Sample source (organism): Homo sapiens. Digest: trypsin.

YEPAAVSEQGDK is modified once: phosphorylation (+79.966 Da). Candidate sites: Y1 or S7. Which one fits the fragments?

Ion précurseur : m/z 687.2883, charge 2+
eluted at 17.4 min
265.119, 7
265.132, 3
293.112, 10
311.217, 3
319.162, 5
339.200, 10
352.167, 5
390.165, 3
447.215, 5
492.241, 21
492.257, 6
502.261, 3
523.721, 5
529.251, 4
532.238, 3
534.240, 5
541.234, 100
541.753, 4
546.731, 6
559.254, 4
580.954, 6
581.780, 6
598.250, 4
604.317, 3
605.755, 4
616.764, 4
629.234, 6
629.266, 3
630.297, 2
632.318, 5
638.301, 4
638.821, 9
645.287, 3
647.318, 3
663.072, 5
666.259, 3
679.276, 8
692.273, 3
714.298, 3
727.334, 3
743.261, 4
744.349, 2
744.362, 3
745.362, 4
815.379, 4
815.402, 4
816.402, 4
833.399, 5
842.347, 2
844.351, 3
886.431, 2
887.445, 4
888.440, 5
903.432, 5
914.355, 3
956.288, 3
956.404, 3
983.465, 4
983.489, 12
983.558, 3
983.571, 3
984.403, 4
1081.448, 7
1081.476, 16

Modification at S7 explains b2 at 293.112, y10++ at 541.234 and y10 at 1081.448; modification at Y1 does not. Site = S7; peptide = YEPAAVS[+79.9663]EQGDK.

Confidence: very strong, 99%
Annotated peaks:
541.234 y10++
492.241 y10-H3PO4++
983.489 y10-H3PO4
293.112 b2
339.200 internal PAAV
1081.448 y10
265.119 a2
319.162 y3
447.215 y4
638.301 p-H3PO4++
815.379 y8-H3PO4
605.755 y11++
984.403 y9
743.261 y6
390.165 b3
645.287 y6-H3PO4
532.238 b5
744.349 y7-H3PO4
886.431 y9-H3PO4